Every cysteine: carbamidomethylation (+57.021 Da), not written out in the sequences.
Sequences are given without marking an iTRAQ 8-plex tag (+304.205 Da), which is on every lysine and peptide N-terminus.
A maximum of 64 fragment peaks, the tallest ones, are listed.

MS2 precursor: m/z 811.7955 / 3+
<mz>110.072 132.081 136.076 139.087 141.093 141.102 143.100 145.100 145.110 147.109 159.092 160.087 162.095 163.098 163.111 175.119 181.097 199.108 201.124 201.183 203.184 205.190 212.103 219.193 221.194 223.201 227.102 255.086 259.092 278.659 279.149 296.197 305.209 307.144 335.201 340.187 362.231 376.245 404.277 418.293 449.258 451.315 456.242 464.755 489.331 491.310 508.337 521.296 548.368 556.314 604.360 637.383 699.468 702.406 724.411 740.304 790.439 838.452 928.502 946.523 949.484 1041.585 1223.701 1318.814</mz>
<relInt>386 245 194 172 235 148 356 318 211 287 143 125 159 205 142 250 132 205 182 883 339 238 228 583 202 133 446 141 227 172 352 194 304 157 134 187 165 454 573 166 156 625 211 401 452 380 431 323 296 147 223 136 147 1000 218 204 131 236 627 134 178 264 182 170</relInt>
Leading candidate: VSPNPELLSLLQNSEGK
Confidence: 99%
Chemical formula: C93[13C]14H181N27[15N]2O34; Monoisotopic mass: 2432.3736 Da; Matched intensity: 30%; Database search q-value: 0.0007; Measured neutral mass: 2432.365 Da
Interpreted peaks:
ion	m/z
y1 +K	451.315
y2 +G	508.337
y3 +E	637.383
y4 +S	724.411
y5 +N	838.452
b1 +V	404.277
b2 +S	491.310
b4 +PN	702.406
b6 +PE	928.502
b7 +L	1041.585
y6-NH3	949.484
b9-H2O	1223.701
internal-PEL	340.187
cleaved tag	305.209

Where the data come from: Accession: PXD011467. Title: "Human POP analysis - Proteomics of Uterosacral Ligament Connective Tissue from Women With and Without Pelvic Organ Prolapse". Sampled organism(s): Homo sapiens. Protease used: trypsin. MS/MS acquired on Q Exactive.